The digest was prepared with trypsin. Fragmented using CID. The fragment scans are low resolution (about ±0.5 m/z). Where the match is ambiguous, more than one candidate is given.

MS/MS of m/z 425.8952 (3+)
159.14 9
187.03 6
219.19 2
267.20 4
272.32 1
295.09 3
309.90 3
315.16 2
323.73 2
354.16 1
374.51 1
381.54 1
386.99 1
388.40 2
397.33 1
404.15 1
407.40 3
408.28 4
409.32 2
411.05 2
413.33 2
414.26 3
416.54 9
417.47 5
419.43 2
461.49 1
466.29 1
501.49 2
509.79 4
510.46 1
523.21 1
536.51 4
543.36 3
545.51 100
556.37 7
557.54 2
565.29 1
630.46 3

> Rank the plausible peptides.
DAAPSTSGSAKKR [99%]

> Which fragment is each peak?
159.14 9 a2
187.03 6 b2
219.19 2 ?
267.20 4 ?
272.32 1 ?
295.09 3 ?
309.90 3 ?
315.16 2 ?
323.73 2 ?
354.16 1 ?
374.51 1 ?
381.54 1 ?
386.99 1 ?
388.40 2 ?
397.33 1 ?
404.15 1 ?
407.40 3 ?
408.28 4 ?
409.32 2 ?
411.05 2 ?
413.33 2 ?
414.26 3 ?
416.54 9 ?
417.47 5 ?
419.43 2 ?
461.49 1 ?
466.29 1 ?
501.49 2 ?
509.79 4 y10++
510.46 1 ?
523.21 1 ?
536.51 4 y11-H2O++
543.36 3 b6
545.51 100 y11++
556.37 7 ?
557.54 2 ?
565.29 1 ?
630.46 3 b7

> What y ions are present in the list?
y10 and y11.

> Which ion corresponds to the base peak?
The signal at m/z 545.51 is annotated y11++: the last 11 residues (APSTSGSAKKR), charge 2+.